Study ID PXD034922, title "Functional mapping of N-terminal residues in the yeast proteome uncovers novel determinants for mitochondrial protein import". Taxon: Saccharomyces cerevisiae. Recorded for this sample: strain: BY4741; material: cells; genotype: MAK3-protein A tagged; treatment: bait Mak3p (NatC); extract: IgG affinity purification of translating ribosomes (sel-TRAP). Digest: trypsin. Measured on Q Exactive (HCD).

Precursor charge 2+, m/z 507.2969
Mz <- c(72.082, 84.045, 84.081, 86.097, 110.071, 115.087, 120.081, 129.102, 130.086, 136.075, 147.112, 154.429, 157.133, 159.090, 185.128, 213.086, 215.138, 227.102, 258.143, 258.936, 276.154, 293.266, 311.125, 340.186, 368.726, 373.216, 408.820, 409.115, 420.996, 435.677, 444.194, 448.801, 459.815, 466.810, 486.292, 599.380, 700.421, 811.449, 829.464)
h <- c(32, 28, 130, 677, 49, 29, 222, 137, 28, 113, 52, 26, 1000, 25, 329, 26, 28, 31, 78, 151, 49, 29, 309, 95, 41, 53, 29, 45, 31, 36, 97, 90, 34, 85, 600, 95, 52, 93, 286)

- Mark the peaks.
  84.045 immonium E-H2O, 84.081 immonium K-NH3, 86.097 immonium L/I, 129.102 y(1)-H2O, 130.086 y(1)-NH3, 147.112 y(1), 157.133 a(2), 185.128 b(2), 215.138 int(TI), 258.143 y(2)-H2O, 276.154 y(2), 340.186 int(PIE), 486.292 y(4), 599.380 y(5), 700.421 y(6), 811.449 y(7)-H2O, 829.464 y(7)

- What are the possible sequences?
  AIETIPIEK (prob. 0.99)

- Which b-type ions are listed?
  b2.